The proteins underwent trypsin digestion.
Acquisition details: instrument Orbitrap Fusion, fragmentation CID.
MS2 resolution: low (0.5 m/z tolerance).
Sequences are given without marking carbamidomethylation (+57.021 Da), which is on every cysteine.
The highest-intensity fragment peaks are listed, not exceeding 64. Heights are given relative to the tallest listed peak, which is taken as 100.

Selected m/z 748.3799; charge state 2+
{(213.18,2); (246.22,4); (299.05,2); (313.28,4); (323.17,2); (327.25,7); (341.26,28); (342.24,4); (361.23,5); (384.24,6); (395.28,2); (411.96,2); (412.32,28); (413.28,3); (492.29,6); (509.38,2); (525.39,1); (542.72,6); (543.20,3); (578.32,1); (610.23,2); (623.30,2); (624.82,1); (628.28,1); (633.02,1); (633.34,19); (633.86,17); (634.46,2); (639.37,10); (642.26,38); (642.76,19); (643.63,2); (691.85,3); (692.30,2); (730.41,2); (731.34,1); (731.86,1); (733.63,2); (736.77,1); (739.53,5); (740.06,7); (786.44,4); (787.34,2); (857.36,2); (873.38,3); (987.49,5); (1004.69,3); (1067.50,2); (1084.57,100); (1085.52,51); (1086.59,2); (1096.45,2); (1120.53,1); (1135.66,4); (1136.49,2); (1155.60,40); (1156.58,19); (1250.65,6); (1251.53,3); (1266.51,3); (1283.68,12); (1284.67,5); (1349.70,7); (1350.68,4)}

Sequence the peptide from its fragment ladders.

With a charge of 2+, the precursor at m/z 748.3799 amounts to 1494.745 Da as a neutral molecule.

Beginning at water plus a proton (19.018), read the y ions from the C-terminus:
y2 246.22: +227.20 = perhaps A + R, or K/Q + V, or L/I + N (order unknown)
y3 361.23: +115.01 = D
y5 639.37: +278.14 = perhaps D + Y, or F + M, or M + M(+15.99) (order unknown)
y6 786.44: +147.07 = F
y7 873.38: +86.94 = S
y9 1084.57: +211.19 = perhaps N + P (order unknown)
y10 1155.60: +71.03 = A
y11 1283.68: +128.08 = K/Q
Last y ion to MH+: 212.07 = perhaps D + P, or L/I + V (order unknown)

Take a proton (1.007) as the start and read the b series from the N-terminus:
b2 213.18: +212.17 = perhaps D + P, or L/I + V (order unknown)
b3 341.26: +128.08 = K/Q
b4 412.32: +71.06 = A
b5 509.38: +97.06 = P
b? 857.36: +347.98 = a gap, not read here
b? 1004.69: +147.33 = F
b? 1135.66: +130.97 = M
b? 1250.65: +114.99 = D
b? 1349.70: +99.05 = V
What is left from the last b ion to MH+ less water: 128.04 = K/Q

Across the two ladders, b 509.38 to the complement of y 873.38: 114.00 = N

What the steps support is [212.17 Da](K/Q)APNSFFMDV(K/Q); they leave the rest open.

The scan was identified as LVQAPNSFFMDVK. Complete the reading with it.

LV weighs 212.152, for the gap of 212.17.
The peptide's calculated mass is 1494.754 Da.

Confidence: high
Assigned peaks:
246.22: y2+ +VK
361.23: y3+ +D
639.37: y5+ +FM
786.44: y6+ +F
873.38: y7+ +S
1084.57: y9+ +PN
542.72: y9++
1155.60: y10+ +A
1283.68: y11+ +Q
642.26: y11++
691.85: y12++ +V
213.18: b2+ +LV
341.26: b3+ +Q
412.32: b4+ +A
509.38: b5+ +P
857.36: b8+ +NSF
1004.69: b9+ +F
1135.66: b10+ +M
1250.65: b11+ +D
1349.70: b12+ +V
633.34: y11-H2O++
395.28: b4-NH3+
313.28: a3+
384.24: a4+
739.53: precursor-H2O++
413.28: b4+ 13C
787.34: y6+ 13C
1085.52: y9+ 13C
1136.49: b10+ 13C
1156.58: y10+ 13C
1251.53: b11+ 13C
1284.67: y11+ 13C
1350.68: b12+ 13C